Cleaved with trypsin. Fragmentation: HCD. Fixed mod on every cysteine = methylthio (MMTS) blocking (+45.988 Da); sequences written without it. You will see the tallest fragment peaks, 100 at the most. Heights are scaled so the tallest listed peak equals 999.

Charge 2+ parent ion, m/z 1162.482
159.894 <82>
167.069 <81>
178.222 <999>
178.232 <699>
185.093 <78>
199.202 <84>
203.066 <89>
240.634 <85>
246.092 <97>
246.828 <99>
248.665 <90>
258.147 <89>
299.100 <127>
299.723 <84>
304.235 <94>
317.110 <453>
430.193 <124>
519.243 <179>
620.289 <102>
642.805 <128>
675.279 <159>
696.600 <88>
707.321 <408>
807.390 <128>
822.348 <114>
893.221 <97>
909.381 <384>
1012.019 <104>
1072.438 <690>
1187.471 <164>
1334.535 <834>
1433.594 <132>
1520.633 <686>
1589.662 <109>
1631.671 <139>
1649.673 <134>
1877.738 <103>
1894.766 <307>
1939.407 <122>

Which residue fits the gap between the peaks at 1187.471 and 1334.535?
The gap comes to 147.064. The residue that fits is phenylalanine (F), residue mass 147.068.

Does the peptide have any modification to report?
No, there is none to report.

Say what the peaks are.
b2 = 203.07 | int. NM = 246.09 | y2-H2O = 258.15 | b3-H2O = 299.10 | b3 = 317.11 | b4 = 430.19 | y4 = 519.24 | y5 = 620.29 | b6 = 675.28 | y6 = 707.32 | y7 = 822.35 | y8 = 909.38 | y9 = 1072.44 | y10 = 1187.47 | y11 = 1334.54 | y13 = 1520.63 | y14-H2O = 1631.67 | y14 = 1649.67 | y16-NH3 = 1877.74 | y16 = 1894.77

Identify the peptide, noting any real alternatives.
DSNINMESVFDYSDSTQDEK
Certainty: almost certain, 99%